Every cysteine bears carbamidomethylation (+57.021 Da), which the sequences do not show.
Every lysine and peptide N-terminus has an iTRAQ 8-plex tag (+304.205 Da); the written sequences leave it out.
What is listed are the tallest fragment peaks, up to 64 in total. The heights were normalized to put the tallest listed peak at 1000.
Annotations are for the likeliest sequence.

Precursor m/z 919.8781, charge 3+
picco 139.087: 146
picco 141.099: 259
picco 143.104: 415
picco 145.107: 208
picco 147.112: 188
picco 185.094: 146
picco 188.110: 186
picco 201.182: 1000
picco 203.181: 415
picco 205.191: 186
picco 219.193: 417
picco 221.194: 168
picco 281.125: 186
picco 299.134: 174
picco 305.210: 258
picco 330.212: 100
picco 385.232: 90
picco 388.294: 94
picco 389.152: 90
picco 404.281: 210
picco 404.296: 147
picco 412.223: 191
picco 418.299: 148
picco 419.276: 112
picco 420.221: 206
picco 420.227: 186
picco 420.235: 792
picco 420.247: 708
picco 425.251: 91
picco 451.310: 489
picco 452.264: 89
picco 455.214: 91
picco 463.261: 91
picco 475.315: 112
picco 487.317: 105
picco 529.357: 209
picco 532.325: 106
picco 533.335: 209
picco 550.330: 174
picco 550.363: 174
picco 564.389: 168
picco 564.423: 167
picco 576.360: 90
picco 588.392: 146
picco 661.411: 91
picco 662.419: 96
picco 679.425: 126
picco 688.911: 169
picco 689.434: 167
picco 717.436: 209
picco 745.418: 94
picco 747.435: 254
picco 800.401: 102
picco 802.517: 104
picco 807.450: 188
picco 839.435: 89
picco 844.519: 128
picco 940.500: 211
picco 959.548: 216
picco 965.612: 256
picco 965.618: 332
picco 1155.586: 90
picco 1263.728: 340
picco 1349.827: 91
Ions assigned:
cleaved tag	305.210
y4++	420.227
b1+	420.235
y1+	451.310
y2+	564.389
y3-H2O+	661.411
y3+	679.425
b7++	688.911
y4+	839.435
y5+	940.500
b3+	965.618
y7+	1155.586
b6+	1263.728
Peptide: DLKPSNLLLNTTCDLK
Certainty: very likely
Alternatives: DLKPSNLLINTTCDLK (long shot)
Mass alone cannot separate the I and L versions.
Modified residues: only the fixed ones; Formula: C100[13C]21H209N30[15N]3O36S; Precursor mass error: +9.1 ppm; Backbone bonds with an ion: 10 of 15; Measured neutral mass: 2756.612 Da

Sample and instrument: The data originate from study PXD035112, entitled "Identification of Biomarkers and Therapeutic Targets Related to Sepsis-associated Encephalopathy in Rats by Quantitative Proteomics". The sample was taken from Rattus norvegicus. The study looks for brain proteins altered in sepsis-associated encephalopathy in a rat model. Rats got cecal ligation and puncture (CLP) or sham surgery, whole brains were taken 24 h later, and pooled brain lysates from both groups were compared by isobaric-labelled quantitative proteomics. The sample: strain: Sprague-Dawley; material: whole brain tissue; time: 24 h after surgery; mixed groups: cecal ligation and puncture sepsis and sham surgery. Proteins were subjected to digestion with trypsin. The mass spectrometer used for acquisition was TripleTOF 5600.